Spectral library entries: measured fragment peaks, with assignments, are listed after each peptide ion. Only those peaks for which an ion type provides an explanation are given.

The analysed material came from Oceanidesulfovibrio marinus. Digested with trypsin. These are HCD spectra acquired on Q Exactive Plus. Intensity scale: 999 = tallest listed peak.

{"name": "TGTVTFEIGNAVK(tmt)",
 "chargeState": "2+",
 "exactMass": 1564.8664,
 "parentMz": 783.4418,
 "ions": {"717.4451": [999, "y5"], "376.2749": [800, "y1"], "830.5288": [395, "y6"], "475.3432": [382, "y2"], "242.1132": [336, "b3-H2O"], "959.5716": [284, "y7"], "260.1237": [248, "b3"], "546.3805": [241, "y3"], "243.1079": [241, "internal GNA"], "1106.6416": [208, "y8"], "660.4233": [208, "y4"], "230.1699": [204, "intact tag"], "341.1811": [202, "b4-H2O"], "1207.6885": [196, "y9"], "378.1650": [131, "internal TFE"], "442.2287": [115, "b5-H2O"], "249.1229": [111, "internal TF"], "718.3415": [101, "b7-H2O"], "589.2983": [79, "b6-H2O"], "120.0808": [74, "imm F"], "201.1232": [72, "internal TV"], "277.1182": [69, "internal FE"], "359.1915": [66, "b4"], "221.1283": [65, "internal TF-CO"], "159.0761": [57, "b2"], "331.1971": [57, "a4"], "356.1915": [52, "internal IGNA"], "736.3509": [46, "b7"], "460.2389": [45, "b5"]}}
Probability: 99%

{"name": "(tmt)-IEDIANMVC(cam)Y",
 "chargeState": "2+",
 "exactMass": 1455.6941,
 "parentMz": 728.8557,
 "ions": {"885.4880": [999, "b6"], "342.1115": [907, "y2"], "1016.5285": [571, "b7"], "136.0756": [508, "imm Y"], "230.1701": [476, "intact tag"], "133.0431": [469, "imm C(cam)"], "104.0532": [437, "imm M"], "324.1008": [349, "y2-H2O"], "587.3233": [343, "b3"], "771.4448": [328, "b5"], "700.4073": [311, "b4"], "1115.5970": [218, "b8"], "988.5332": [103, "a7"], "182.0812": [101, "y1"], "1098.5708": [88, "b8-NH3"]}}
Probability: 99%